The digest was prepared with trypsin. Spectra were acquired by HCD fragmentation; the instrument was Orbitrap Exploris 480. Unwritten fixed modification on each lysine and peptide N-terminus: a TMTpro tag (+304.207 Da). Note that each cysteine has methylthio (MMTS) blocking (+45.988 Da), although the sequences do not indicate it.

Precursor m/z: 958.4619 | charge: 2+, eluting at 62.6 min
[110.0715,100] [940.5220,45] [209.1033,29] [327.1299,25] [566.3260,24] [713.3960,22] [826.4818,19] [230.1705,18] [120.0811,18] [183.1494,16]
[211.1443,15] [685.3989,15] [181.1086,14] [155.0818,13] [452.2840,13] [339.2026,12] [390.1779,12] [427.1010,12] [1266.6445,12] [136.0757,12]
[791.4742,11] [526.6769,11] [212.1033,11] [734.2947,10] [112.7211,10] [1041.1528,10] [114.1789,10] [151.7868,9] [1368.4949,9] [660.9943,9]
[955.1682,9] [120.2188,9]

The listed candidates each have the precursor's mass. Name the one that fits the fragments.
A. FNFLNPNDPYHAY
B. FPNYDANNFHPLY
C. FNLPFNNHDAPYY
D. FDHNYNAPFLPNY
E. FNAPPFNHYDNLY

A: FNFLNPNDPYHAY.

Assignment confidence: secure
Ions assigned: imm H = 110.0715 | b5 = 940.5220 | internal HA = 209.1033 | internal PND = 327.1299 | b2 = 566.3260 | b3 = 713.3960 | b4 = 826.4818 | imm F = 120.0811 | a3 = 685.3989 | internal HA-CO = 181.1086 | b1 = 452.2840 | y3 = 390.1779 | b8 = 1266.6445 | imm Y = 136.0757 | internal NP = 212.1033